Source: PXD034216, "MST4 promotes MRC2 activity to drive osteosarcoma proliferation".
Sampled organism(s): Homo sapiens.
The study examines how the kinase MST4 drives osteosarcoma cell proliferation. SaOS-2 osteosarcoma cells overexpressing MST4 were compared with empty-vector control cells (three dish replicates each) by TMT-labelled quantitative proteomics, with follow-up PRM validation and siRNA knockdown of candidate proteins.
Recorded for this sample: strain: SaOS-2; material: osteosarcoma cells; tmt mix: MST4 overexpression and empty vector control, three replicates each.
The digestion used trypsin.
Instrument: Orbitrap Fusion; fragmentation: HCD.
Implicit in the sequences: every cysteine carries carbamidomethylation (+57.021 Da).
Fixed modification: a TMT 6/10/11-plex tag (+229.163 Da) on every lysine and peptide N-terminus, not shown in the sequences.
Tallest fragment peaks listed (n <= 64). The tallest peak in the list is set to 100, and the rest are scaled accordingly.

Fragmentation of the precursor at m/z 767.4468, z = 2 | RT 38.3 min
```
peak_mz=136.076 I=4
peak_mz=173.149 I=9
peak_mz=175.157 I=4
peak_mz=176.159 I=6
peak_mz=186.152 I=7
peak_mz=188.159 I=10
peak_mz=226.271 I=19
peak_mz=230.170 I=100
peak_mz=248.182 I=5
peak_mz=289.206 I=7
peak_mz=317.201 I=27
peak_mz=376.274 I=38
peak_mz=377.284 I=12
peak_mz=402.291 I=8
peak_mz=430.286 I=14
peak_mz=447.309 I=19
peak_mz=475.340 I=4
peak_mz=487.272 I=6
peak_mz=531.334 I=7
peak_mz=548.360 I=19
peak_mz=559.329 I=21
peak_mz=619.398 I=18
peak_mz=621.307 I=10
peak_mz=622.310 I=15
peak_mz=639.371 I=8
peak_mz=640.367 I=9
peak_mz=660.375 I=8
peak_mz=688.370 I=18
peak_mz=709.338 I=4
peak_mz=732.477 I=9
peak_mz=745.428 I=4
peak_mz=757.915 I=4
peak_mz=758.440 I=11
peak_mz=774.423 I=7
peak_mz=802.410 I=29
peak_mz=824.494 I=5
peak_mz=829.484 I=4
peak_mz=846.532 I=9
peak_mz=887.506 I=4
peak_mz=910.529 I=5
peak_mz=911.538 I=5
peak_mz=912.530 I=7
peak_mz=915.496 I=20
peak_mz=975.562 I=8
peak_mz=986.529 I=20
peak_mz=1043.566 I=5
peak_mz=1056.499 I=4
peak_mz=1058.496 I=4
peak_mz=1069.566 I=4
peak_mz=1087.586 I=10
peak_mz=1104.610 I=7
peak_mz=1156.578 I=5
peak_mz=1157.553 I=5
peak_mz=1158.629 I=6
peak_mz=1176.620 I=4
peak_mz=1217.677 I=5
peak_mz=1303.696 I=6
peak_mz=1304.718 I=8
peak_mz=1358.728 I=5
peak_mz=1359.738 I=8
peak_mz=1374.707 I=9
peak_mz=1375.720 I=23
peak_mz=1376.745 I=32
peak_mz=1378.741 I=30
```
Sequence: SLEENLATAK
Match probability: 0.99
Could also be: none found
Elemental formula: C61[13C]8H118N14[15N]2O22
Intensity explained: 60%
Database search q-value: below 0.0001
Observed mass: 1532.879 Da
Residues whose order the peaks leave open: none
Assignments:
- tag ion, 230.170
- y1, 376.274
- b5, 802.410
- b1, 317.201
- b3, 559.329
- b6, 915.496
- b7, 986.529
- y3, 548.360
- y2, 447.309
- y4, 619.398
- b4, 688.370
- b2, 430.286
- precursor-H2O++, 758.440
- b8, 1087.586
- y6, 846.532
- y5, 732.477
- y7, 975.562
- a2, 402.291
- a4, 660.375
- a1, 289.206
- y8, 1104.610
- a3, 531.334
- a5, 774.423
- b9, 1158.629
- y9, 1217.677
- b8-H2O, 1069.566
- a6, 887.506
- y6-NH3, 829.484